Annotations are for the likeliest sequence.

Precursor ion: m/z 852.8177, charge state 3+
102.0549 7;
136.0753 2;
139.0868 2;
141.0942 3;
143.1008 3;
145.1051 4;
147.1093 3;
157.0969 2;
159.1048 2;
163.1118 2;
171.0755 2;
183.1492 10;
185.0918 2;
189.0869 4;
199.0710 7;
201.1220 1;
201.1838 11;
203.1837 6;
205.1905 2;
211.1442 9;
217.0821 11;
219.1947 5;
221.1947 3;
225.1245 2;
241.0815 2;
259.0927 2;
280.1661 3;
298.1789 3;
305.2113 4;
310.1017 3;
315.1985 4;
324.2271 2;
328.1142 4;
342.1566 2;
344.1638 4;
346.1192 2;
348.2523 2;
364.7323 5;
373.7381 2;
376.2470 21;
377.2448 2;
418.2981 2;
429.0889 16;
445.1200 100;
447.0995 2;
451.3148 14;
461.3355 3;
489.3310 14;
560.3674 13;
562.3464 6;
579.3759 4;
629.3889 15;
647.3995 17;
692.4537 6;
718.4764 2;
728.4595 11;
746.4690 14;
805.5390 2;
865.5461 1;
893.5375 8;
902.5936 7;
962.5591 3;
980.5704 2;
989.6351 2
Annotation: imm. E = 102.0549; internal LSP-H2O = 280.1661; internal LSP = 298.1789; intact tag = 305.2113; internal PLL = 324.2271; internal SEE-H2O = 328.1142; internal SEE = 346.1192; a1+ = 348.2523; b1+ = 376.2470; b1+ 13C = 377.2448; y1+ = 451.3148; a2+ = 461.3355; b2+ = 489.3310; b3+ = 560.3674; y2-NH3+ = 562.3464; y2+ = 579.3759; b4-H2O+ = 629.3889; b4+ = 647.3995; y3+ = 692.4537; a5+ = 718.4764; b5-H2O+ = 728.4595; b5+ = 746.4690; y4+ = 805.5390; a6+ = 865.5461; b6+ = 893.5375; y5+ = 902.5936; b7-H2O+ = 962.5591; b7+ = 980.5704; y6+ = 989.6351
Ranked matches: {"(itraq8)-ALASVFSEESELSPLLQK(itraq8)": "99%"}
Formula: C101[13C]14H190N26[15N]2O36
Calculated monoisotopic mass: 2555.4308 Da
Explained intensity: 45%
Observed mass: 2555.431 Da

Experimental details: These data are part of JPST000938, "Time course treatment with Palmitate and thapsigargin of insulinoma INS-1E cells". Derived from Rattus rattus. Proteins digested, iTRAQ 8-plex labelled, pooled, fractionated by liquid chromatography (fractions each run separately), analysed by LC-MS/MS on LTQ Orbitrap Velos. Recorded for this sample: material: INS-1E insulinoma cells; strain: INS-1E. Proteins were subjected to digestion with trypsin. Measured on LTQ Orbitrap Velos (HCD).